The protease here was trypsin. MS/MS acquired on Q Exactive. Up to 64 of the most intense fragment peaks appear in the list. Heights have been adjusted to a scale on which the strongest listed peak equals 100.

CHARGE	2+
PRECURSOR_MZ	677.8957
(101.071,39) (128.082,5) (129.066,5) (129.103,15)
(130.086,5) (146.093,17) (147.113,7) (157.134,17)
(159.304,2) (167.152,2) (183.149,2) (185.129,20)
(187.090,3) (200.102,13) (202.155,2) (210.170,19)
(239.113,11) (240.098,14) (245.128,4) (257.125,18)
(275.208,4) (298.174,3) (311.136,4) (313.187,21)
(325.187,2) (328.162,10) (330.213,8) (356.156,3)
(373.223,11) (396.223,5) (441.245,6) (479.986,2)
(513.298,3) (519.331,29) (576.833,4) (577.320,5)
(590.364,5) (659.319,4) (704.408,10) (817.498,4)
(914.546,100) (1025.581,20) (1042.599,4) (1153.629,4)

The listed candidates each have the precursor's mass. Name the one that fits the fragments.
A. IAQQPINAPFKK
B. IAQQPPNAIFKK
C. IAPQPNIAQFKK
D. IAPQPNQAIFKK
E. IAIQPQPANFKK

A.

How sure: 0.99
Peak identities: 147.113: y1; 275.208: y2; 519.331: y4; 590.364: y5; 704.408: y6; 817.498: y7; 914.546: y8; 1042.599: y9; 185.129: b2; 313.187: b3; 441.245: b4; 129.103: y1-H2O; 130.086: y1-NH3; 1025.581: y9-NH3; 513.298: y9-NH3++; 1153.629: y10-NH3; 577.320: y10-NH3++; 157.134: a2; 200.102: internal-AQ; 245.128: internal-PF; 257.125: internal-QQ; 325.187: internal-PIN; 328.162: internal-AQQ; 373.223: internal-PFK; 396.223: internal-PINA; 101.071: immonium Q